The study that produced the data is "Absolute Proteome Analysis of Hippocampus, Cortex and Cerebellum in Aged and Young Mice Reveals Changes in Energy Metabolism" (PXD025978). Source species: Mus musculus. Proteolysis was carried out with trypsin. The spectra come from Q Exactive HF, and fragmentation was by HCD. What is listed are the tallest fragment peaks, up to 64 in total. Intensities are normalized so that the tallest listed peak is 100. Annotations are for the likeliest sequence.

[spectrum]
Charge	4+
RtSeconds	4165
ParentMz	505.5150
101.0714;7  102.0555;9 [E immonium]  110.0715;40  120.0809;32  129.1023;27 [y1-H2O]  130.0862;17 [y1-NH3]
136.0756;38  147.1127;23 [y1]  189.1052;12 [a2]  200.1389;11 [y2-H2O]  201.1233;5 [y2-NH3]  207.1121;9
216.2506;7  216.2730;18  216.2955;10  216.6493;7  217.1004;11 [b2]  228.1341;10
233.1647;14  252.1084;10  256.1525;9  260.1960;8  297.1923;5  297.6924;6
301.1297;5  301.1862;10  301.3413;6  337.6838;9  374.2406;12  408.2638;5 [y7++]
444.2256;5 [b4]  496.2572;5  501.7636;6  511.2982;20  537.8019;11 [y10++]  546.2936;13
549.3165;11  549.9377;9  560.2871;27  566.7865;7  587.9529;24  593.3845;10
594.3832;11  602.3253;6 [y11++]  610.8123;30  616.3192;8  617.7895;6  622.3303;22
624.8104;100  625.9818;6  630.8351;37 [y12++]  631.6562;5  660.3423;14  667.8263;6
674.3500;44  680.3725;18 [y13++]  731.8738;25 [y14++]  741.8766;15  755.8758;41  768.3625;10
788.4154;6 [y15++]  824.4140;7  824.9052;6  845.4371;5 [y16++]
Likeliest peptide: LCLNICVGESGDRLTRAAK
Certainty: 99%
Formula: C83H147N27O27S2
Calculated monoisotopic mass: 2018.0401 Da
Bond coverage: 10 of 18
Protein match: Large ribosomal subunit protein uL5 (Rpl11, Q9CXW4)
Position in protein: 20-38
Organism: Mus musculus
Precursor neutral mass: 2018.031 Da